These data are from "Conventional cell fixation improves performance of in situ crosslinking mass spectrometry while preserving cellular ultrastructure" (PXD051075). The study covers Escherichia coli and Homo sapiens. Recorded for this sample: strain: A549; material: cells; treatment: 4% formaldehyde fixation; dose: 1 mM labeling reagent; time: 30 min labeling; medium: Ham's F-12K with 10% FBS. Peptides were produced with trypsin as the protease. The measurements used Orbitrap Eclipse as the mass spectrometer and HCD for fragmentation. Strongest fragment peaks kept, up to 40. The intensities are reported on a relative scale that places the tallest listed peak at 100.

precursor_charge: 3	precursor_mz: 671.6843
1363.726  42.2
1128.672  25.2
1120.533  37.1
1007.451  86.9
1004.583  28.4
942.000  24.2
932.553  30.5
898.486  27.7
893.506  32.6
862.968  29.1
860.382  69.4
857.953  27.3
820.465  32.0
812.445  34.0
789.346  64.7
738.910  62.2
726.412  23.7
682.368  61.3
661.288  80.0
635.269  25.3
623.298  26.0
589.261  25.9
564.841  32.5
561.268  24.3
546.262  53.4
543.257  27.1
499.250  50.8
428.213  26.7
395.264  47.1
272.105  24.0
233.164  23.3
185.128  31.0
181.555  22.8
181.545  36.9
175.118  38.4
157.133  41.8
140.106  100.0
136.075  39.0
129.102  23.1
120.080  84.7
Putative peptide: DAGK[+56.0262]APLK[+56.0262]IFAQDGEGQR - 90%
Formula: C88H141N25O29
Theoretical neutral mass: 2012.0327 Da
Precursor mass error: -0.8 ppm
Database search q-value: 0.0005
Organism: Homo sapiens
Stretches of unproven order: D1-K4, P6-K8, G14-Q17
Peak annotations: 120.080 = imm. F | 175.118 = y1 | 395.264 = int. PLK[+56.0262] | 428.213 = b4 | 499.250 = b5 | 546.262 = y5 | 661.288 = y6 | 789.346 = y7 | 860.382 = y8 | 893.506 = b8 | 1007.451 = y9 | 1120.533 = y10